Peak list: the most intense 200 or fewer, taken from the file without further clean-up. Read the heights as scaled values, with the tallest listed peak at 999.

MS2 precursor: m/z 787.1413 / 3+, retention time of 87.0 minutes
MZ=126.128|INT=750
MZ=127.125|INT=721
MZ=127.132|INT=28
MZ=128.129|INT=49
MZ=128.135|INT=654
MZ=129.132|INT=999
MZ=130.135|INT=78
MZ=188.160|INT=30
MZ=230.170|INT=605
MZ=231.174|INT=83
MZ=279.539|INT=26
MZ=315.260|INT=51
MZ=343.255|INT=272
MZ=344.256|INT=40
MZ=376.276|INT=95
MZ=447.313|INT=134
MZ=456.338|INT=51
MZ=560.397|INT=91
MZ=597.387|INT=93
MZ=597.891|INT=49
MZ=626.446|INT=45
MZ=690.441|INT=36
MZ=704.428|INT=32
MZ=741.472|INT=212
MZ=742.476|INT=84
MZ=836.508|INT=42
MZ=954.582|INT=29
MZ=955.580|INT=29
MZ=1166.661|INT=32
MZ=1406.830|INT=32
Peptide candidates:
#1 (tmt)-IIGIDVNPDK(tmt)FEIAK(tmt) (99%)
PTMs: a TMT 6/10/11-plex tag on the N-terminus, a TMT 6/10/11-plex tag on K10 and a TMT 6/10/11-plex tag on K15 | Formula: C101[13C]12H186N21[15N]3O29 | Matched intensity: 97% | Bond coverage: 10 of 14 | Organism: Danio rerio | Order not shown by the fragments: G3-I4, V6-N7, P8-D9, F11-E12
Fragment assignments:
126.128	reporter
127.125	reporter
127.132	reporter
128.129	reporter
128.135	reporter
129.132	reporter
130.135	reporter
230.170	tag ion
231.174	tag ion M+1
315.260	a1
343.255	b1
344.256	b1 M+1
376.276	y1
447.313	y2
456.338	b2
560.397	y3
597.387	y6(2+)
597.891	y6(2+) M+1
626.446	b4
741.472	b5
742.476	b5 M+1
836.508	y5
954.582	b7
955.580	b7 M+1
1166.661	b9

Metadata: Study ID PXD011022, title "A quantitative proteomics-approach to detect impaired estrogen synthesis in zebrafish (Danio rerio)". This one is from Danio rerio. Sample details: material: testis; time: 21 days exposure. Digestion protease: trypsin. Run on Q Exactive.